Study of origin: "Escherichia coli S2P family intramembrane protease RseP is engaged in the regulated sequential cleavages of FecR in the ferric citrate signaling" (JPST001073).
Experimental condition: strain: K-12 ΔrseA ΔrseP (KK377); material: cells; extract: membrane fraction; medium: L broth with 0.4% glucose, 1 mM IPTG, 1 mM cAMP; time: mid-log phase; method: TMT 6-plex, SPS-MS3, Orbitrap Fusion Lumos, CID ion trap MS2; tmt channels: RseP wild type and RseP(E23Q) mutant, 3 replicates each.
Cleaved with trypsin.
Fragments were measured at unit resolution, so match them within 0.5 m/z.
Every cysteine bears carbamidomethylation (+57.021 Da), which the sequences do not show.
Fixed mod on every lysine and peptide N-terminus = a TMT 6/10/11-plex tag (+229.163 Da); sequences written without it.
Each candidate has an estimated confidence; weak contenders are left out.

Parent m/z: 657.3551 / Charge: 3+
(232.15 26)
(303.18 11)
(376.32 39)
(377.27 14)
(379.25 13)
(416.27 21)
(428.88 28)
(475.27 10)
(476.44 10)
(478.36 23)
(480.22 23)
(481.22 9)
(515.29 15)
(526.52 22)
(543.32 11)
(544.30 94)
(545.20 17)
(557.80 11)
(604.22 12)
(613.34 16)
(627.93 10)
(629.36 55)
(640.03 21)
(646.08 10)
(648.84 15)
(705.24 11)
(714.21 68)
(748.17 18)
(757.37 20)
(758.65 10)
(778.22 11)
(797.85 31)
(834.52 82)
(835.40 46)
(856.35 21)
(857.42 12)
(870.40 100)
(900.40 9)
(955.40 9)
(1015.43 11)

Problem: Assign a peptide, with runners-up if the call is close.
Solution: ADVNQVVDGDALQLAGR (0.99)

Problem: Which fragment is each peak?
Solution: 232.15 -> y2; 303.18 -> y3; 416.27 -> y4 or b2; 428.88 -> b6 2+; 515.29 -> b3; 544.30 -> y5; 545.20 -> y5 13C; 557.80 -> y11 2+; 629.36 -> b4; 714.21 -> b12 2+; 757.37 -> b5; 778.22 -> y15 2+ or b13 2+; 834.52 -> b14 2+; 856.35 -> b6; 857.42 -> b6 13C; 870.40 -> b15 2+; 900.40 -> y9; 955.40 -> b7; 1015.43 -> y10

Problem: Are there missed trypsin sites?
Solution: Count: 0.

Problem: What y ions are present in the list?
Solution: y2, y3, y5, y9, y10 and y11.

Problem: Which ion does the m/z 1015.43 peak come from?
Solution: That's y10 at m/z 1015.43, in other words the last 10 residues (DGDALQLAGR), charge 1+.

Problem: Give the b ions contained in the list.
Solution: b3, b4, b5, b6, b7, b12, b14 and b15.